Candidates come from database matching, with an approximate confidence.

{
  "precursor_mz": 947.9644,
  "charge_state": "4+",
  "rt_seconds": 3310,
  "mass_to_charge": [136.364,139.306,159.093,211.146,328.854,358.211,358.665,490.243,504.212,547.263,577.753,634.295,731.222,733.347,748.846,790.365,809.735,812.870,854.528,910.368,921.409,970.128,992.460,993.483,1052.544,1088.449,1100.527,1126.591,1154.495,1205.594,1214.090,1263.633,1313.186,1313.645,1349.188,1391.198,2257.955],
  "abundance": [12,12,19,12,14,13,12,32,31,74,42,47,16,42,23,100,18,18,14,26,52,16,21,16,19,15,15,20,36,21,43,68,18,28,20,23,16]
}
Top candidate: YHHDLDEPFIIDEPAVVHLADVVATAMGWGGSGNR
Assignment confidence: good
Mods: none; Formula: C169H250N46O52S; Calculated mass: 3787.8053 Da; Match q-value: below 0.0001; Precursor neutral mass: 3787.828 Da; Order not fixed by the main ion series: Y1-E7, I11-E13, P14-D21, A24-T25, G31-N34
Fragment annotation:
790.365	y(8)
547.263	y(6)
1263.633	b(22)^2+
921.409	y(9)
634.295	b(10)^2+
1214.090	b(21)^2+
733.347	y(7)
577.753	b(9)^2+
1154.495	b(9)
490.243	y(5)
504.212	b(8)^2+
910.368	b(7)
992.460	y(10)
1205.594	b(34)^3+
159.093	Imm-W
1313.186	b(23)^2+
812.870	b(13)^2+
809.735	b(21)^3+
1100.527	b(30)^3+
358.665	y(7)-NH3^2+

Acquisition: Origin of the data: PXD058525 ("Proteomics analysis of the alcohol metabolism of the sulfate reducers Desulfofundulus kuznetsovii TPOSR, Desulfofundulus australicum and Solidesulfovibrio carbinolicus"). Sample details: material: cells; genotype: wild type; treatment: electron donor: ethanol; dose: 20 mM; medium: sulfate basal medium with cobalt and vitamin B12; time: mid-exponential phase. Proteins were proteolysed with trypsin. Instrument and fragmentation method: Orbitrap Exploris 480, HCD.